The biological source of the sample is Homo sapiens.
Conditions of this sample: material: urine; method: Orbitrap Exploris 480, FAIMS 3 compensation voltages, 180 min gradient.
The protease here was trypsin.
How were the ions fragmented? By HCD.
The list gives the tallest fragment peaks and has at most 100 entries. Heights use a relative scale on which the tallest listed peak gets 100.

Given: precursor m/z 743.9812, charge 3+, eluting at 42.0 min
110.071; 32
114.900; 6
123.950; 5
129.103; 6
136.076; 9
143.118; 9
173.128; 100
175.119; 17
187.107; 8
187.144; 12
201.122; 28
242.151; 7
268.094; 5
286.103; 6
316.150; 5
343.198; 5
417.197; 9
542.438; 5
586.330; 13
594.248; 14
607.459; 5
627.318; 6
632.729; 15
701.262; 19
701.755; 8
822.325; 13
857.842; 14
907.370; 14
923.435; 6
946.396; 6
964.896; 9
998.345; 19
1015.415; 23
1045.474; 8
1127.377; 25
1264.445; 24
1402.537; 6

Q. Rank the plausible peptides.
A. SLTDVALEHHEEC[Carbamidomethyl]DC[Carbamidomethyl]VC[Carbamidomethyl]R - 0.99

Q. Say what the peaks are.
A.
110.071 → imm H
173.128 → a2+
175.119 → y1+
201.122 → b2+
316.150 → TDV internal
417.197 → b4+
594.248 → y4+
632.729 → y9++
701.262 → y10++
822.325 → y12++
857.842 → y13++
907.370 → y14++
964.896 → y15++
998.345 → y7+
1015.415 → y16++
1127.377 → y8+
1264.445 → y9+

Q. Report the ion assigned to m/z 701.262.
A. Peak m/z 701.262 -> y10++: the last 10 residues (HHEECDCVCR), charge 2+.

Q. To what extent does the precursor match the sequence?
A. Since the calculated m/z is 743.9822, the error works out to -1.4 ppm.

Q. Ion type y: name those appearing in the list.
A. y1, y4, y7, y8, y9, y10, y12, y13, y14, y15 and y16.